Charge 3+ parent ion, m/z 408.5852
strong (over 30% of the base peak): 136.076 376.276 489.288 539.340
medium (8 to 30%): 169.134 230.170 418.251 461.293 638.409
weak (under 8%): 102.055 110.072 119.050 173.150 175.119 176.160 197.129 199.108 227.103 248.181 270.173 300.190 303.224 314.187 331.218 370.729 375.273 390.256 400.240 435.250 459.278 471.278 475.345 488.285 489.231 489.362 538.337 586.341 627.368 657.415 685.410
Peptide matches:
#1 (+229.16)-TSAPVYK(+229.16), probability 0.99
Monoisotopic mass: 1222.7327 Da
Error: +0.9 ppm
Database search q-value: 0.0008
From protein: Keratin 18a, tandem duplicate 1 (krt18a.1, I3JRH6)
Order not shown by the fragments: none
Matched peaks:
376.276,y(1)+
539.340,y(2)+
270.173,y(2)++
638.409,y(3)+
331.218,b(1)+
418.251,b(2)+
489.288,b(3)+
586.341,b(4)+
685.410,b(5)+
400.240,b(2)-H2O+
471.278,b(3)-H2O+
303.224,a(1)+
390.256,a(2)+
461.293,a(3)+
657.415,a(5)+
169.134,PV-CO internal
197.129,PV internal
136.076,immonium Y
230.170,cleaved tag

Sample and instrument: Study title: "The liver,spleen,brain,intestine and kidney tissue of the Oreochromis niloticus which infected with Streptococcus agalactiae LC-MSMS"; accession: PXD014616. This sample is of Oreochromis niloticus niloticus origin. Experimental condition: fraction: 5. Enzymatic digestion was performed using trypsin. Data were collected with HCD fragmentation on Q Exactive.